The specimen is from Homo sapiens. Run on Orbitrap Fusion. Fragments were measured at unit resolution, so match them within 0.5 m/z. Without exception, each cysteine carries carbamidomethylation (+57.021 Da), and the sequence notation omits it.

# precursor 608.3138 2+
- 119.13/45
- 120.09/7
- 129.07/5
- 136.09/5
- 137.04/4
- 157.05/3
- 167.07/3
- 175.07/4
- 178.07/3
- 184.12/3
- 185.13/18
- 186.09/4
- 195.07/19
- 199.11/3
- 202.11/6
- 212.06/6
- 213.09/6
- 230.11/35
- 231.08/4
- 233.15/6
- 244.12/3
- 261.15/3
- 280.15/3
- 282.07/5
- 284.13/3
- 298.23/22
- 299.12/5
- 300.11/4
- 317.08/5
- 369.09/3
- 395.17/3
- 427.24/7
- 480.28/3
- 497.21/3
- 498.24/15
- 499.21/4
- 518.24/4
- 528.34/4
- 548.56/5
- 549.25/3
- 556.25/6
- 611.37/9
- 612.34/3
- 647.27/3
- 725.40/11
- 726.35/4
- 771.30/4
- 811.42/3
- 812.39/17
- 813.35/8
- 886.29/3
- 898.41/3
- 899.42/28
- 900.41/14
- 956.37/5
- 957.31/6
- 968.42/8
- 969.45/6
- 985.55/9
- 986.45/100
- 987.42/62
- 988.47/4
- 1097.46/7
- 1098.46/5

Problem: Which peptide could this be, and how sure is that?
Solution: TQSSSNLAELR(+10.01) (very high)

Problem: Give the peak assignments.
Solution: 185.13 (y1), 298.23 (y2), 427.24 (y3), 498.24 (y4), 611.37 (y5), 725.40 (y6), 812.39 (y7), 899.42 (y8), 986.45 (y9), 230.11 (b2), 317.08 (b3), 167.07 (y1-H2O), 280.15 (y2-H2O), 480.28 (y4-H2O), 968.42 (y9-H2O), 1097.46 (y10-NH3), 212.06 (b2-H2O), 213.09 (b2-NH3), 771.30 (b8-H2O), 202.11 (a2), 499.21 (y4 13C), 612.34 (y5 13C), 726.35 (y6 13C), 813.35 (y7 13C), 987.42 (y9 13C), 1098.46 (y10-NH3 13C)